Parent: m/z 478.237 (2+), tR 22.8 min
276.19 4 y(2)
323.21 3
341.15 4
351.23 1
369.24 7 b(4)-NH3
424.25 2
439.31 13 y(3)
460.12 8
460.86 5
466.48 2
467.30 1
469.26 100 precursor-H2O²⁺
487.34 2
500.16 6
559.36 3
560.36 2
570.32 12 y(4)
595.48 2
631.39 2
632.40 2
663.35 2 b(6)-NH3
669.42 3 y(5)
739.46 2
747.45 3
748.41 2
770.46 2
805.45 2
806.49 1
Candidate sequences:
- QGTVMYTR (0.99)
Mods: none; Molecular formula: C40H66N12O13S; Calculated monoisotopic mass: 954.4593 Da; Explained intensity: 71%; Bonds covered: 4 of 7; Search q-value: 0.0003; Protein match: Flagellar hook protein FlgE (flgE, Q18CZ4); Residues: 107-114; Protein's organism: Clostridioides difficile; Precursor neutral mass: 954.459 Da

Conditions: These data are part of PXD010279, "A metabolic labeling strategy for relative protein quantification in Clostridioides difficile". The sample is from Clostridioides difficile 630. The study establishes 15N metabolic labeling for relative protein quantification in Clostridioides difficile 630Δerm. Cytosolic proteomes of cells grown in complex medium (BHI) and two minimal media (CDMM, CDCM), harvested in late exponential and early stationary phase in biological triplicates, were spiked with a 15N-labelled heavy standard and compared with label-free quantification (NSAF, LFQ). Peptides were produced with trypsin as the protease. The instrument was LTQ Orbitrap Velos, and the fragmentation method was CID. Expect fragment mass errors of up to 0.5 m/z.